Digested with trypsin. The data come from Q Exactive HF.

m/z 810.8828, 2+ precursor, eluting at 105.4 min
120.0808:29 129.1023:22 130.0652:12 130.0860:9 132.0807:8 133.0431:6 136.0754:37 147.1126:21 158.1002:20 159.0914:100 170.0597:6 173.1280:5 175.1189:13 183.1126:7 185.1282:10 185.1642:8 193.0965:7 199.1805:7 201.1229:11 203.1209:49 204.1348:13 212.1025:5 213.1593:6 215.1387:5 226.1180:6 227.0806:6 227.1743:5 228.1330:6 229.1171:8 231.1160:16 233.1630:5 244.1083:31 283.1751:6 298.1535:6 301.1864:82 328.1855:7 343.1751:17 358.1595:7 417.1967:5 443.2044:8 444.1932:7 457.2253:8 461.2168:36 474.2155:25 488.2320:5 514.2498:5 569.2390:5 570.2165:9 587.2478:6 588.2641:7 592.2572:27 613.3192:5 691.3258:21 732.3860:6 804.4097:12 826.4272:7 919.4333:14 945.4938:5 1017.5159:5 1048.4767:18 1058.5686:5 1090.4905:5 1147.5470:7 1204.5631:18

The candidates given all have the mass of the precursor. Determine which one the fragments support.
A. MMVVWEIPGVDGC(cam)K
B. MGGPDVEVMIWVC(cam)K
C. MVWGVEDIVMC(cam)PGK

Final answer: C, MVWGVEDIVMC(cam)PGK.

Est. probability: 0.99
Fragment matches: 147.1126 y(1)+ | 204.1348 y(2)+ | 301.1864 y(3)+ | 461.2168 y(4)+ | 592.2572 y(5)+ | 691.3258 y(6)+ | 804.4097 y(7)+ | 919.4333 y(8)+ | 1048.4767 y(9)+ | 1147.5470 y(10)+ | 1204.5631 y(11)+ | 231.1160 b(2)+ | 417.1967 b(3)+ | 474.2155 b(4)+ | 129.1023 y(1)-H2O+ | 130.0860 y(1)-NH3+ | 283.1751 y(3)-H2O+ | 443.2044 y(4)-H2O+ | 444.1932 y(4)-NH3+ | 203.1209 a(2)+ | 185.1642 internal IV-CO | 201.1229 internal VE-CO | 213.1593 internal IV | 229.1171 internal VE | 244.1083 internal WG | 328.1855 internal DIV | 343.1751 internal VWG | 358.1595 internal EDI | 457.2253 internal VEDI | 133.0431 Imm-C(cam) | 159.0914 Imm-W